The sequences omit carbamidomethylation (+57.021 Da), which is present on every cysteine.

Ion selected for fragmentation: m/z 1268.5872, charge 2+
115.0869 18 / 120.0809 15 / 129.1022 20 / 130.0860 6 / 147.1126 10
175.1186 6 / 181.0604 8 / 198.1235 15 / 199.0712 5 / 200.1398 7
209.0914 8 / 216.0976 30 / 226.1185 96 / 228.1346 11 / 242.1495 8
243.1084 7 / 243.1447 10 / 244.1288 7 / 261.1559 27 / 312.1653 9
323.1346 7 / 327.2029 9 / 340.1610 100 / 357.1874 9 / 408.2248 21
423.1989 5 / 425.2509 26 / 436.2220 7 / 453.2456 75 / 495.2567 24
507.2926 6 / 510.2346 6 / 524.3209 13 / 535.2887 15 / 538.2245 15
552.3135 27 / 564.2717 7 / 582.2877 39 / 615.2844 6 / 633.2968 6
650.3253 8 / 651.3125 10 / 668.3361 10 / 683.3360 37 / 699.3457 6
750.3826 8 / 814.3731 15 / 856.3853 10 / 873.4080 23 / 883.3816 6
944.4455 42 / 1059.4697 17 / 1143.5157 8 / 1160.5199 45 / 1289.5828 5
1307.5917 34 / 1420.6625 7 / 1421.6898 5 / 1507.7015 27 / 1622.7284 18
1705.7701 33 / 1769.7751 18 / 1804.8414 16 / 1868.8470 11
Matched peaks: 147.1126 -> y1 +K, 261.1559 -> y2 +N, 408.2248 -> y3 +F, 495.2567 -> y4 +S, 582.2877 -> y5 +S, 683.3360 -> y6 +T, 873.4080 -> y7 +W[Trp->Kynurenin], 944.4455 -> y8 +A, 1059.4697 -> y9 +D, 1160.5199 -> y10 +T, 1307.5917 -> y11 +F, 1420.6625 -> y12 +L, 1507.7015 -> y13 +S, 1622.7284 -> y14 +D, 1769.7751 -> y15 +M[Oxidation], 1868.8470 -> y16 +V, 216.0976 -> b2 +SQ, 668.3361 -> b6, 129.1022 -> y1-H2O, 130.0860 -> y1-NH3, 243.1447 -> y2-H2O, 244.1288 -> y2-NH3, 564.2717 -> y5-H2O, 856.3853 -> y7-NH3, 1289.5828 -> y11-H2O, 1705.7701 -> y15-CH4SO, 1804.8414 -> y16-CH4SO, 199.0712 -> b2-NH3, 423.1989 -> b4-H2O, 538.2245 -> b5-NH3, 650.3253 -> b6-H2O, 651.3125 -> b6-NH3, 750.3826 -> b7-NH3, 198.1235 -> internal-QP-CO, 200.1398 -> internal-NL-CO, 226.1185 -> internal-QP, 228.1346 -> internal-NL, 243.1084 -> internal-QN, 327.2029 -> internal-NLV, 340.1610 -> internal-PQN, 453.2456 -> internal-PQNL, 552.3135 -> internal-PQNLV, 699.3457 -> internal-PQNLVM[Oxidation], 120.0809 -> immonium F
Leading candidate: SQPQNLVM[Oxidation]DSLFTDAW[Trp->Kynurenin]TSSFNK (90%)
Formula: C110H166N28O39S
Calculated monoisotopic mass: 2535.1588 Da
Error: +0.4 ppm
Matched intensity: 83%
Cleavages seen: 17 of 21
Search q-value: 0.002

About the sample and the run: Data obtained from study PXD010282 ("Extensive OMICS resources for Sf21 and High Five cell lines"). Organisms in this study: Spodoptera frugiperda and Trichoplusia ni. Sample details: strain: Sf21; material: cells; extract: tryptic peptides, high pH reversed-phase prefractionated; method: MaxQuant Andromeda peak list, HCD FTMS. Cleaved with trypsin. Multiply charged fragments may be listed at their singly charged m/z, since the data were charge-deconvoluted.